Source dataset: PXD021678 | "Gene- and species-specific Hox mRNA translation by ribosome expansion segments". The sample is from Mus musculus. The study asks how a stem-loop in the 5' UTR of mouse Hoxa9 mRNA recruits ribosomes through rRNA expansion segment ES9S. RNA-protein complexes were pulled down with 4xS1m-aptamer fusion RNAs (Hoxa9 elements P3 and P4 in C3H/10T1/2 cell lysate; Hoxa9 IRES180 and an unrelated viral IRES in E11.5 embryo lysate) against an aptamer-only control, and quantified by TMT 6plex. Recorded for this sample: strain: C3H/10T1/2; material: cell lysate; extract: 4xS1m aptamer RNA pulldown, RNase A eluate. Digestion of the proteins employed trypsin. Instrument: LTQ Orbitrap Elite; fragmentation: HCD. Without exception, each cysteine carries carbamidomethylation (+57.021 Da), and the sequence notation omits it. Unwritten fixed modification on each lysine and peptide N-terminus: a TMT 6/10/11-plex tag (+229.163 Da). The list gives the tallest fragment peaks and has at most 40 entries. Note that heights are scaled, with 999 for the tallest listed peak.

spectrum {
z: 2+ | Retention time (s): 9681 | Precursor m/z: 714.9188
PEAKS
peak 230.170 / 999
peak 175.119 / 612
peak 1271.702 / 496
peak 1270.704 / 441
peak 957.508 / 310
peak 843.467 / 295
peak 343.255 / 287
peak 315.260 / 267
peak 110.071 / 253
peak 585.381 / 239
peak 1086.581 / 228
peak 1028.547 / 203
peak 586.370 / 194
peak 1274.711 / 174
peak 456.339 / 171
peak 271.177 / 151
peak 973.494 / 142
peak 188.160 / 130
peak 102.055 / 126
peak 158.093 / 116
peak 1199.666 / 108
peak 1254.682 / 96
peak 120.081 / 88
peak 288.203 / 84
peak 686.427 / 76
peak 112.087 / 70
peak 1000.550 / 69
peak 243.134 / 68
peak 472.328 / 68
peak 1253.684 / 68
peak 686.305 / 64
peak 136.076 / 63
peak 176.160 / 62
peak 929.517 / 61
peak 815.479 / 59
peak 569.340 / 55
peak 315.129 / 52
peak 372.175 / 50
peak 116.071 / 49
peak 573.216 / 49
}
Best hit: LLEEENALLR (99%)
Mods: only the fixed ones
Monoisotopic mass: 1427.8187 Da
Error: +3.1 ppm
Matched intensity: 68%
Bonds covered: 8 of 9
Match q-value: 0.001
Protein's organism: Mus musculus
Observed mass: 1427.823 Da
Residues the ladder does not order: none
Fragment assignments:
y1 +R: 175.119
y2 +L: 288.203
y4 +AL: 472.328
y5 +N: 586.370
y8 +EEE: 973.494
y9 +L: 1086.581
b1 +L: 343.255
b2 +L: 456.339
b3 +E: 585.381
b5 +EE: 843.467
b6 +N: 957.508
b7 +A: 1028.547
y1-NH3: 158.093
y2-NH3: 271.177
y5-NH3: 569.340
a1: 315.260
a6: 929.517
a7: 1000.550
internal LE: 243.134
internal ENA: 315.129
internal LEE: 372.175
immonium E: 102.055
immonium R-NH3: 112.087
whole tag: 230.170